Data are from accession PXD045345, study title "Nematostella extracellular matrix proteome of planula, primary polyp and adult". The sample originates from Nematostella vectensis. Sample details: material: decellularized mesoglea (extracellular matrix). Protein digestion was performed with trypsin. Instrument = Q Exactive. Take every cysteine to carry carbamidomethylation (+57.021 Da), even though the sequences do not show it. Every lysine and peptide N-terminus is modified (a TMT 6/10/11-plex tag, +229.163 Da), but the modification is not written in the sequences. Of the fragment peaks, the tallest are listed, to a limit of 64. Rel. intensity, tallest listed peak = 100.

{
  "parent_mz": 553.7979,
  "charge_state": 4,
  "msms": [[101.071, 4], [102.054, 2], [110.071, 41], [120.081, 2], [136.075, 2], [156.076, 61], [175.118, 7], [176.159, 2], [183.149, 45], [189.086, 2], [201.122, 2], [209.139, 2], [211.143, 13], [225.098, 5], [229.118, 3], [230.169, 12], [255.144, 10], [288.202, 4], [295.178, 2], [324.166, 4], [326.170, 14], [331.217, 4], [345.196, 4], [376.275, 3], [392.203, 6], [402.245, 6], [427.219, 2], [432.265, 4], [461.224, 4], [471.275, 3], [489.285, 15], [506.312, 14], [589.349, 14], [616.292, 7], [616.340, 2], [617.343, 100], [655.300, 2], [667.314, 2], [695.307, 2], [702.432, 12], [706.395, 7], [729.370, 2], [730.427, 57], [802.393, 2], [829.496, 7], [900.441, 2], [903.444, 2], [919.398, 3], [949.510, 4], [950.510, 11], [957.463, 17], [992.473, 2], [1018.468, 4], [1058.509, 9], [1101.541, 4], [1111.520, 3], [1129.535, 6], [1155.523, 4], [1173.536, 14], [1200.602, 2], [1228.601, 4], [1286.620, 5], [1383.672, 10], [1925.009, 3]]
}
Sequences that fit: {"TTGQLVPLDTGGNLHSHVH": "near certain, 99%"}
Backbone bonds with an ion: 16 of 18; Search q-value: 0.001; Species: Nematostella vectensis; Neutral mass: 2211.162 Da; Specificity: one end was not made by the enzyme
Peak assignments: b4 617.343 | y1 156.076 | b5 730.427 | int(PL-28) 183.149 | H immonium 110.071 | y9 957.463 | b3 489.285 | int(PLD) 326.170 | a4 589.349 | y11 1173.536 | int(PL) 211.143 | a5 702.432 | cleaved tag 230.169 | y2 255.144 | y13 1383.672 | y10 1058.509 | y5 616.292 | b6 829.496 | y3 392.203 | y12 1286.620 | int(HS) 225.098 | int(SHV) 324.166 | Q immonium 101.071 | y4-18 461.224 | b1 331.217 | y11-18 1155.523 | b2 432.265 | b3-18 471.275 | int(LD) 229.118 | y8 900.441 | int(PLDT) 427.219 | int(LD-28) 201.122 | y6 729.370